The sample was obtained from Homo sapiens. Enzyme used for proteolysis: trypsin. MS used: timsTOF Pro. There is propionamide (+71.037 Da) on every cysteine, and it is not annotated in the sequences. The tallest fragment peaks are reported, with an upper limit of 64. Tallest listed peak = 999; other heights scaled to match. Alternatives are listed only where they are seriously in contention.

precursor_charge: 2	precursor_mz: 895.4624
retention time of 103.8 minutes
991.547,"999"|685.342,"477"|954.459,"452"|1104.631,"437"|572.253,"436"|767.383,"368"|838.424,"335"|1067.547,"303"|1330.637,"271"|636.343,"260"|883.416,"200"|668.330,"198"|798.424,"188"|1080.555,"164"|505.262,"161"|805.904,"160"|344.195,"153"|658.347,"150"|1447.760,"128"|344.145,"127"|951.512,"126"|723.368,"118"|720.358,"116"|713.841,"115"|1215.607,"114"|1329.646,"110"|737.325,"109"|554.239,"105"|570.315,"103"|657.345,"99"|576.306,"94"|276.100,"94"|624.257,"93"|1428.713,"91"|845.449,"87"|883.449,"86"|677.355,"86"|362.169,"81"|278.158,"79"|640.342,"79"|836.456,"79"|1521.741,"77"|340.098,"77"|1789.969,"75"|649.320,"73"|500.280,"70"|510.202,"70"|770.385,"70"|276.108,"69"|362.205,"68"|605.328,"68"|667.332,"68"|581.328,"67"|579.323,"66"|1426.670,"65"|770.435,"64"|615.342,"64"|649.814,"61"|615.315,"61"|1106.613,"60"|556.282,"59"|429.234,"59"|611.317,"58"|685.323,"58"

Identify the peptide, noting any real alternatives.
ITFVDFLAYDVLDMK
Chance of being right: 99%

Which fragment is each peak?
278.158 [y2], 344.195 [b3-H2O], 362.169 [int. FVD], 362.205 [b3], 576.306 [b5], 605.328 [y5], 720.358 [y6], 723.368 [b6], 836.456 [b7], 883.416 [y7], 954.459 [y8], 1067.547 [y9], 1329.646 [y11], 1428.713 [y12]
Likely interfering peptide: DLLDDILPLLYQETK, 2+, precursor 894.98. Ions: 505.262 [y4], 572.253 [b5], 668.330 [y5], 685.342 [b6], 798.424 [b7], 991.547 [y8], 1104.631 [y9], 1447.760 [y12]